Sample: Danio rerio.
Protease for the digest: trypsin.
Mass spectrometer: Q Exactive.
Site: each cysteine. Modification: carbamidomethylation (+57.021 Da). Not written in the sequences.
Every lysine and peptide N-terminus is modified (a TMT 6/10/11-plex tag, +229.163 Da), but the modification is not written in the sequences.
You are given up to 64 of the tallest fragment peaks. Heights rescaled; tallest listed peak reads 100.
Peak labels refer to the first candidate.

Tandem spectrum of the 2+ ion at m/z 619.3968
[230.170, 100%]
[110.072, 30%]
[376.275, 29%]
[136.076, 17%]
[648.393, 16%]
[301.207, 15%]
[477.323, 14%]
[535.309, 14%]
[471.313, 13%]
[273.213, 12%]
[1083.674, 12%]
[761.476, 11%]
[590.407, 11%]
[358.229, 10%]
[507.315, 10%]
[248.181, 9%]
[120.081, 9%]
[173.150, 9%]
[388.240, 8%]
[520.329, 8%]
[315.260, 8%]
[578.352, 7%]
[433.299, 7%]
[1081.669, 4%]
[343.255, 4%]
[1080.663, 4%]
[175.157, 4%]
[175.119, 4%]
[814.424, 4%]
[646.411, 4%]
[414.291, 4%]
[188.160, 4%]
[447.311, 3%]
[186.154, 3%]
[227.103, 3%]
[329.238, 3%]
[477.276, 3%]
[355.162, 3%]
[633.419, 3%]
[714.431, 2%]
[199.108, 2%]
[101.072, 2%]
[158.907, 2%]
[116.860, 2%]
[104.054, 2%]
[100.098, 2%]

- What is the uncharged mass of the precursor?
  Computed: 1236.779 Da. Method: (m/z − 1.00728) × 2.

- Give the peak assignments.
  120.081 Imm-F | 230.170 intact tag | 273.213 a1 | 301.207 b1 | 376.275 y1 | 388.240 b2 | 477.323 y2 | 507.315 a3 | 535.309 b3 | 590.407 y3 | 648.393 b4 | 761.476 b5

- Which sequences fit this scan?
  ASFLLTK, 99%

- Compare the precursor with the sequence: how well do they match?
  -4.6 ppm, based on a calculated m/z of 619.3997.

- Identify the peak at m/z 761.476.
  The ion b5 gives the peak at m/z 761.476; it corresponds to the first 5 residues (ASFLL), charge 1+.

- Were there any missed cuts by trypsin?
  No, none.

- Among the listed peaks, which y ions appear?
  y1, y2 and y3.